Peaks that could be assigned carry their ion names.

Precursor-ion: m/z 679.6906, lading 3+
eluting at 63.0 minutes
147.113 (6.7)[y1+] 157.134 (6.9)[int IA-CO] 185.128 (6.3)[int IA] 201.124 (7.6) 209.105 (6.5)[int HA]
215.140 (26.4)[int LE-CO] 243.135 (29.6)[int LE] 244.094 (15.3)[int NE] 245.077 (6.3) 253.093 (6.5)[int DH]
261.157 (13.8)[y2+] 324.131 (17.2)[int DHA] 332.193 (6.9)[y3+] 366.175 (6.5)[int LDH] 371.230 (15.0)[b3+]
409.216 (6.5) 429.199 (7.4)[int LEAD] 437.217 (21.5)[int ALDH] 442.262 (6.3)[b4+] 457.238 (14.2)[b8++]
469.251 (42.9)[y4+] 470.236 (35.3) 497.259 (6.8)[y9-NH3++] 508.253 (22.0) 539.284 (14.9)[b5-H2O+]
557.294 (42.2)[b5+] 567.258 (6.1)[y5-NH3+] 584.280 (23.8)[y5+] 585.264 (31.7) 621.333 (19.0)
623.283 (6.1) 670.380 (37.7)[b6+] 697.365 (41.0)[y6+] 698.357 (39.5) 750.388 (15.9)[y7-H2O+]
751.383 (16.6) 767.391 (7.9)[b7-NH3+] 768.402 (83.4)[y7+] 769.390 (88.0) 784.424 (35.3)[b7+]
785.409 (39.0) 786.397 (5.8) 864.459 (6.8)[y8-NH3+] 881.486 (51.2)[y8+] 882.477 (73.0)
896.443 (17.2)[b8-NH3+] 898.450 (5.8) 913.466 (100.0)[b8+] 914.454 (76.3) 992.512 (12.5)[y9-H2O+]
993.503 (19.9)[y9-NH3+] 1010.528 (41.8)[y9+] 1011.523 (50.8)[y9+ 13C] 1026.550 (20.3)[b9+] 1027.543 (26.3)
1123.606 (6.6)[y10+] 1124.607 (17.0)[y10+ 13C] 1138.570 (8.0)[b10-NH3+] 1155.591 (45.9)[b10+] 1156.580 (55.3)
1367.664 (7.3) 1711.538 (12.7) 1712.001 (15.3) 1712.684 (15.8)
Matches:
- KLEADINELEIALDHANK at M+1 (likely, 65%)
- KLEADIN[Deamidated]ELEIALDHANK (unlikely, 5%)
- something unlisted (unlikely, 30%)
Precursor neutral mass: 2036.050 Da (M+1 peak)

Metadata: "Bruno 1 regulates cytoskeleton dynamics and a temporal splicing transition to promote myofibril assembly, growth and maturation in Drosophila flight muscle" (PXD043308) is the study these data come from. Sample species: Drosophila melanogaster. Experimental condition: material: flight muscle. The peptides result from digestion with trypsin. Fragmentation by HCD; spectra measured on Q Exactive HF.